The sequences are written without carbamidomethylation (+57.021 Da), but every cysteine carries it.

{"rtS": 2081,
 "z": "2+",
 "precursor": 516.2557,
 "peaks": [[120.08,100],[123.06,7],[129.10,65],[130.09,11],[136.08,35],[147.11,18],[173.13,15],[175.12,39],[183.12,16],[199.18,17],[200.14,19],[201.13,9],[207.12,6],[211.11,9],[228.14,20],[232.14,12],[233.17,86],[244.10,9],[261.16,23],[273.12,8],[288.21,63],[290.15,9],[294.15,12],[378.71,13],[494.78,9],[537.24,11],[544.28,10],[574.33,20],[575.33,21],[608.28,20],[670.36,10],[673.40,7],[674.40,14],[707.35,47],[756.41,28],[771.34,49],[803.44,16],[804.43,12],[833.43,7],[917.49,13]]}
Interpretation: FLYANEM[+15.9949]K
How sure: 99%
Runners-up: none found
Molecular formula: C47H70N10O14S
Precursor error: +16.9 ppm
Share of listed intensity explained: 53%
Bonds covered: 5 of 7
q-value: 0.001
Residues the ladder does not order: F1-L2, N5-E6
Peaks accounted for: imm(F) 120.08; y1-H2O 129.10; y1-NH3 130.09; imm(Y) 136.08; y1 147.11; a2 233.17; b2 261.16; y2 294.15; y4 537.24; y5-CH4SO 544.28; y5 608.28; y6-CH4SO 707.35; y6 771.34

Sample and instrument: Conditions of this sample: material: bacterial cells; medium: meat simulation medium; time: exponential growth phase. Protein digestion was performed with trypsin. The measurements used Q Exactive HF-X as the mass spectrometer and HCD for fragmentation.